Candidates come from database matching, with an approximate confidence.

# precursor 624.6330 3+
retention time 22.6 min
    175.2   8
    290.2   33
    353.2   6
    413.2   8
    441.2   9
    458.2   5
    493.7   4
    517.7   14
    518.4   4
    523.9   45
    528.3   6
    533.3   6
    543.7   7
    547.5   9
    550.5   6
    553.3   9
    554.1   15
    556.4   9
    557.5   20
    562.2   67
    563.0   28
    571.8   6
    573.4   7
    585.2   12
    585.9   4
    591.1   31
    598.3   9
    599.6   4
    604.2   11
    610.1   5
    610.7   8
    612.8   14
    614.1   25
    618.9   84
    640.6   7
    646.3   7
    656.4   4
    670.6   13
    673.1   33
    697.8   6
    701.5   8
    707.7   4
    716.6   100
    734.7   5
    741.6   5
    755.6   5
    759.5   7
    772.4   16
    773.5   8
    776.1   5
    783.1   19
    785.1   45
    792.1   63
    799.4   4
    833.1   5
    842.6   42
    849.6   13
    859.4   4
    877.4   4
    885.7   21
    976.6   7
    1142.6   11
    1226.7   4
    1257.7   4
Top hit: TSDHSTAREQLIQDDR
Posterior probability: 99%
Elemental formula: C74H122N26O31
Share of listed intensity explained: 71%
Bonds covered: 10 of 15
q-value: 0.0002
Residues the ladder does not order: T6-Q10, Q13-D14
Peak annotations: y(12)++ at 716.6; prec-H2O+++ at 618.9; y(14)+++ at 562.2; b(14)++ at 792.1; y(13)++ at 785.1; y(13)+++ at 523.9; y(14)++ at 842.6; y(2) at 290.2; y(11)++ at 673.1; y(15)+++ at 591.1; b(11)++ at 614.1; y(15)++ at 885.7; b(10)++ at 557.5; b(14)-H2O++ at 783.1; y(13)-H2O+++ at 517.7; b(15)++ at 849.6; b(12)++ at 670.6; y(15)-H2O+++ at 585.2; b(4) at 441.2; y(1) at 175.2; y(5) at 646.3; y(6) at 759.5; b(5) at 528.3; y(4) at 533.3

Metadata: Recorded for this sample: run type: fraction series; organism: Candidatus Nanohaloarchaeum antarcticus with Halorubrum lacusprofundi (enrichment co-culture); material: cells (whole cell protein extract); extract: SDS-PAGE gel slice, in-gel trypsin digest; fraction: gel slice 52-95 kDa. For digestion, trypsin was used. Which instrument? Orbitrap Fusion Lumos. Expect fragment mass errors of up to 0.5 m/z.